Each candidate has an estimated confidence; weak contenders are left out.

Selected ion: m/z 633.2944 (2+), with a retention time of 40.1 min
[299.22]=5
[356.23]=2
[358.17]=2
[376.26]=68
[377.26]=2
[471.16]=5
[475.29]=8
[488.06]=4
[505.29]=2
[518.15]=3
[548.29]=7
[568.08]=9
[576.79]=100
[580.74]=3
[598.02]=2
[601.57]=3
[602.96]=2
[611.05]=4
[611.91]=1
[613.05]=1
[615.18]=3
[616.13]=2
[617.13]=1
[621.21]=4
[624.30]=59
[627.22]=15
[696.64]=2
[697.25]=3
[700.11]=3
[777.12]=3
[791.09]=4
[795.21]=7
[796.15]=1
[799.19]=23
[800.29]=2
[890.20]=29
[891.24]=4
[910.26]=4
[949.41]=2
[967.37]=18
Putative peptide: [+42.0106]-AGQGDC[+57.0215]C[+57.0215]VK[+229.1629]
Est. probability: 99%
Other candidates: none in contention
Modified residues: acetylation on the N-terminus, carbamidomethylation on C6, carbamidomethylation on C7 and a TMT 6/10/11-plex tag on K9 | Theoretical neutral mass: 1264.5743 Da | Precursor mass error: -0.0 ppm | Bonds covered: 7 of 8 | Source protein: Kinesin-like protein KIF21B (Kif21b, Q9QXL1) | Protein positions: 2-10 | Protein's organism: Mus musculus | Neutral mass: 1264.574 Da | Residues whose order the peaks leave open: none
Assignments: 576.79 -> y8 2+, 376.26 -> y1, 624.30 -> precursor-H2O 2+, 890.20 -> b8, 967.37 -> y6, 475.29 -> y2, 548.29 -> y7 2+, 795.21 -> y4, 471.16 -> b5, 299.22 -> b3, 910.26 -> y5, 791.09 -> b7, 891.24 -> b8 13C, 356.23 -> b4, 377.26 -> y1 13C, 358.17 -> y1-H2O, 949.41 -> y6-H2O, 796.15 -> y4 13C

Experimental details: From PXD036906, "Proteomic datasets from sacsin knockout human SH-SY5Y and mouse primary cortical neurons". Sample origin: Mus musculus. Proteins were cut into peptides with trypsin. The method of fragmentation was CID. MS2 resolution: low (0.5 m/z tolerance).